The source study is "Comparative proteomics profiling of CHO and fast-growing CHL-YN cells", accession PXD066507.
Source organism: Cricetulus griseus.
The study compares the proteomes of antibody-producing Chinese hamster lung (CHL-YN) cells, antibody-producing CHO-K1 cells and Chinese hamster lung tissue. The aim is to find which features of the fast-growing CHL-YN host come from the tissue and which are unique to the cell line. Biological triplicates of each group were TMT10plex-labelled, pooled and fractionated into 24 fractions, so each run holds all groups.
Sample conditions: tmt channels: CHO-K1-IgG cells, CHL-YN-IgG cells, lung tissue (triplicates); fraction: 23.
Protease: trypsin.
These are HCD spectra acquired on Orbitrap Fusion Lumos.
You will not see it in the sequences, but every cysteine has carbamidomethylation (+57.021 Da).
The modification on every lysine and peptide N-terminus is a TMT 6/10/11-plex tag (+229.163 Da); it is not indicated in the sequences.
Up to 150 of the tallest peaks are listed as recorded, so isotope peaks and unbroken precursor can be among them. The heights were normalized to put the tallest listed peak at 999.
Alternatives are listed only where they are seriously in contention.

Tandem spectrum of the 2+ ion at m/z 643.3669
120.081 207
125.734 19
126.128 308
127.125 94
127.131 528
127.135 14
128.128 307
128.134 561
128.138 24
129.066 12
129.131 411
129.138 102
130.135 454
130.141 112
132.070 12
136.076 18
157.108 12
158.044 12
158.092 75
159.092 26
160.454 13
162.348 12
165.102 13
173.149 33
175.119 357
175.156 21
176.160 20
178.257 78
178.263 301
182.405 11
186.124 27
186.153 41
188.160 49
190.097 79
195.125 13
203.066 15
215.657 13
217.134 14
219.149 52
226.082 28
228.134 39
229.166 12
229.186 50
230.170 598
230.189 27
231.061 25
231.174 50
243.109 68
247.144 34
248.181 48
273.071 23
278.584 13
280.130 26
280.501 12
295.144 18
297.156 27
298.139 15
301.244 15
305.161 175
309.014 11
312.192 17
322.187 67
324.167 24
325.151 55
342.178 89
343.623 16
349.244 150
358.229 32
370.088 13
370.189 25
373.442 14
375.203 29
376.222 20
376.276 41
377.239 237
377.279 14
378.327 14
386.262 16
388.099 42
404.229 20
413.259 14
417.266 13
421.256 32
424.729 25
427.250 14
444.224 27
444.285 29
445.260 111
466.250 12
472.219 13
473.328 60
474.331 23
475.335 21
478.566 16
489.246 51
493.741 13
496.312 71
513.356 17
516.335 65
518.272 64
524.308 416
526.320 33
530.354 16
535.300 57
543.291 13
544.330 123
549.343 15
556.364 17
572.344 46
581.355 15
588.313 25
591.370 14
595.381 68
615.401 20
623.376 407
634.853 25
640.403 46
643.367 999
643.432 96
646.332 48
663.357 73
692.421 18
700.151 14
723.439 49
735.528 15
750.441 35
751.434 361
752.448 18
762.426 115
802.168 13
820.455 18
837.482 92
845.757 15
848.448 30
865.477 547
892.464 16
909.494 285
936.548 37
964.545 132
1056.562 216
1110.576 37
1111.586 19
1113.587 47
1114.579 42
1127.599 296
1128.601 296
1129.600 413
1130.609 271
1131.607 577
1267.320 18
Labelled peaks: 175.119 y(1), 322.187 y(2), 421.256 y(3), 535.300 y(4), 663.357 y(5), 762.426 y(6), 909.494 y(7), 377.239 b(1), 524.308 b(2), 623.376 b(3), 751.434 b(4), 865.477 b(5), 964.545 b(6), 157.108 y(1)-H2O, 158.092 y(1)-NH3, 305.161 y(2)-NH3, 404.229 y(3)-NH3, 518.272 y(4)-NH3, 646.332 y(5)-NH3, 892.464 y(7)-NH3, 848.448 b(5)-NH3, 349.244 a(1), 496.312 a(2), 595.381 a(3), 723.439 a(4), 837.482 a(5), 936.548 a(6), 634.853 prec-NH3++, 643.367 prec++, 219.149 internal FV-CO, 228.134 internal VQ, 243.109 internal QN, 247.144 internal FV, 342.178 internal VQN, 375.203 internal FVQ, 489.246 internal FVQN, 120.081 immonium F, 230.170 whole tag, 126.128 tag reporter, 127.125 tag reporter, 127.131 tag reporter, 127.135 tag reporter, 128.128 tag reporter, 128.134 tag reporter, 128.138 tag reporter, 129.131 tag reporter, 129.138 tag reporter, 130.135 tag reporter, 130.141 tag reporter, 231.174 whole tag iso1
Peptide candidates:
* FFVQNVFR 0.99
Modified residues: only the fixed ones
Formula: C60[13C]4H93N14[15N]O13
Monoisotopic mass: 1284.7182 Da
Share of listed intensity explained: 65%
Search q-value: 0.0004
Source protein: Isoleucine--tRNA ligase, cytoplasmic (Iars1, G3HP24)
Protein positions: 662-669
Precursor neutral mass: 1284.719 Da
Residues whose order the peaks leave open: none